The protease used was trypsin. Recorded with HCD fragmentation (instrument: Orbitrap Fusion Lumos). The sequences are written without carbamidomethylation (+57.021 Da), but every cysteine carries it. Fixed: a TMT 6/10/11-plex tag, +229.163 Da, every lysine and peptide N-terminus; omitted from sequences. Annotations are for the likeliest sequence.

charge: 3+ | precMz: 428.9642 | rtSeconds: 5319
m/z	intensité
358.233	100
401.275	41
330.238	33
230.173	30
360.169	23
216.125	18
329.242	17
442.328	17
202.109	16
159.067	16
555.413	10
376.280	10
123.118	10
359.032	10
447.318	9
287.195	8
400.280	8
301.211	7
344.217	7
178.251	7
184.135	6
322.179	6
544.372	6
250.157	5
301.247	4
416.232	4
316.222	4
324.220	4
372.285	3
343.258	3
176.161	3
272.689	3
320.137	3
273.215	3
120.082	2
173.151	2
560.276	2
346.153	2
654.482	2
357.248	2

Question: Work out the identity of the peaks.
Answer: {"230.173": "tag ion", "329.242": "b1", "442.328": "b2", "555.413": "b3", "376.280": "y1", "447.318": "y2", "544.372": "y3", "301.247": "a1", "272.689": "y3²⁺", "654.482": "b4"}

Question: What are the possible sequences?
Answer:
1. VLIVSPAK (99%)

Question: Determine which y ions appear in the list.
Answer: y1, y2 and y3.